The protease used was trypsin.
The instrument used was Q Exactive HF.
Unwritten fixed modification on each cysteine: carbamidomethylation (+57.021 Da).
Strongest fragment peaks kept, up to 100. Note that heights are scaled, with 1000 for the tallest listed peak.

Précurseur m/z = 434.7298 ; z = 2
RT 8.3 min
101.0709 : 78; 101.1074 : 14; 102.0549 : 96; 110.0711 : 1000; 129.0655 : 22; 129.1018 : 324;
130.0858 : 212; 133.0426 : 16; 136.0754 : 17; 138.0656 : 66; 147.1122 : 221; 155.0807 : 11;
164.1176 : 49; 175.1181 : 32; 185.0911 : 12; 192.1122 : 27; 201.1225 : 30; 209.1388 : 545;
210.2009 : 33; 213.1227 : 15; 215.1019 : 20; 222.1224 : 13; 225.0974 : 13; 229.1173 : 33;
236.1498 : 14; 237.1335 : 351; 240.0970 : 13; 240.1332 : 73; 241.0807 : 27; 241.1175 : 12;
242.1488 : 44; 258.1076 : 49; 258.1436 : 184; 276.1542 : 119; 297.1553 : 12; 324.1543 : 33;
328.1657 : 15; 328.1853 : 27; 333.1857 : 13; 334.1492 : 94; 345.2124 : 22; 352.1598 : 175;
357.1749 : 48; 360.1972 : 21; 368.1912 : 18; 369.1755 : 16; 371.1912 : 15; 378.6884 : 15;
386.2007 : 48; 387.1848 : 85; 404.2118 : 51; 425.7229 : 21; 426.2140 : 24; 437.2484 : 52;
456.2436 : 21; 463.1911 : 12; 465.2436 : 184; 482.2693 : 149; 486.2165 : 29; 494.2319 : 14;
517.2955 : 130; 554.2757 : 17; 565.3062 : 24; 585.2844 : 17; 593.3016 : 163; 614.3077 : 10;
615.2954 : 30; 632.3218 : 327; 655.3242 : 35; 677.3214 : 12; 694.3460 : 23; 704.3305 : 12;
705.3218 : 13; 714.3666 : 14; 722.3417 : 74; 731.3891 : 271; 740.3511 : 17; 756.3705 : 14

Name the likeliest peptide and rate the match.
- HVDLQEK	very strong

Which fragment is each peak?
imm(H) 110.07; a2 209.14; b2 237.13; y5 632.32; y1-H2O 129.10; y6 731.39; y1 147.11; y1-NH3 130.09; y2-H2O 258.14; b4 465.24; b3 352.16; b5 593.30; y4 517.30; y2 276.15; imm(E) 102.05; b3-H2O 334.15; y3-NH3 387.18; imm(Q) 101.07; b6 722.34; a4 437.25; y3 404.21; QE internal 258.11; DLQ internal 357.17; y3-H2O 386.20; LQ internal 242.15; DL internal 229.12; DL-CO internal 201.12; y5-NH3 615.30; DLQE internal 486.22; VDL internal 328.19; precursor-NH3^2+ 426.21; a5 565.31; a6 694.35; precursor-H2O^2+ 425.72; VDLQ internal 456.24; VD internal 215.10; LQE internal 371.19; imm(K) 101.11; y6-NH3 714.37; QE-H2O internal 240.10; b6-NH3 705.32; b5^2+ 297.16; b6-H2O 704.33; y5-H2O 614.31

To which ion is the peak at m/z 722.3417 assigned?
The ion b6 accounts for m/z 722.3417: the first 6 residues (HVDLQE), charge 1+.